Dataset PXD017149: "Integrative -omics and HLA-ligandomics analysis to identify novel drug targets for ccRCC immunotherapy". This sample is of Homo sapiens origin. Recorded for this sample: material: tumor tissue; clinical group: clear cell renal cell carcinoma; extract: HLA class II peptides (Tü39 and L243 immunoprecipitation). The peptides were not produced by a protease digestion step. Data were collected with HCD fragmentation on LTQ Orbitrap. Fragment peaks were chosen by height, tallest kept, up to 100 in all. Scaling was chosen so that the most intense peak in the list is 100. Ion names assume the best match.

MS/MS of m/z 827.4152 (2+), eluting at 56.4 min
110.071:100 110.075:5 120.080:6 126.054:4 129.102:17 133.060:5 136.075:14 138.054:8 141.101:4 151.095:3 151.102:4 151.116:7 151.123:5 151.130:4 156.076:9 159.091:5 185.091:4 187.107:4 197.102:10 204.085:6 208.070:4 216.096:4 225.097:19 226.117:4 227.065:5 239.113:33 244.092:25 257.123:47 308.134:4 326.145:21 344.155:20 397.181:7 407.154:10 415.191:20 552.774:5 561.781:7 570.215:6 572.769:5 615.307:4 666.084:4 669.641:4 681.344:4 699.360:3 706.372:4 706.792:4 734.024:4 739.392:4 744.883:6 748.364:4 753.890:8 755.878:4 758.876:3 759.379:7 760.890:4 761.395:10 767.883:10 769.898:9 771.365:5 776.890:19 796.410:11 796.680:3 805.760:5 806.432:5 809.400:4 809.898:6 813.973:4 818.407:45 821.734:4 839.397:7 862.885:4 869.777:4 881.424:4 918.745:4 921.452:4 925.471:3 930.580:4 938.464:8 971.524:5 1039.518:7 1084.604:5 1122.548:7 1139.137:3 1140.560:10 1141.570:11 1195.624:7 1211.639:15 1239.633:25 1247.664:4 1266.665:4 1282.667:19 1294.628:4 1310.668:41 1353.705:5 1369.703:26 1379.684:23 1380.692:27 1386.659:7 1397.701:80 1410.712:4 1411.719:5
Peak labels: y2 = 257.123; y3 = 344.155; y4 = 415.191; y6 = 615.307; y9 = 971.524; y10 = 1084.604; y11 = 1247.664; y13(2+) = 769.898; b2 = 244.092; b3 = 407.154; b4 = 570.215; b6 = 839.397; b7 = 938.464; b8 = 1039.518; b9 = 1140.560; b10 = 1239.633; b11 = 1310.668; b12 = 1397.701; b12(2+) = 699.360; b13(2+) = 767.883; y2-H2O = 239.113; y3-H2O = 326.145; y4-H2O = 397.181; y13-H2O(2+) = 760.890; b2-NH3 = 227.065; b7-NH3 = 921.452; b9-H2O = 1122.548; b9-H2O(2+) = 561.781; b12-H2O = 1379.684; b13-H2O(2+) = 758.876; a2 = 216.096; a10 = 1211.639; a11 = 1282.667; a12 = 1369.703; p-H2O(2+) = 818.407; SH-CO internal = 197.102; SH internal = 225.097; Imm-H = 110.071; Imm-Y = 136.075; b9 13C = 1141.570; b12-H2O 13C = 1380.692
Top hit: DQYYLRVTTVASHT
Conf.: 99%
Mods: none; Molecular formula: C73H112N20O24; Explained intensity: 70%; From protein: Clusterin (CLU, P10909); Protein positions: 380-393; Precursor neutral mass: 1652.816 Da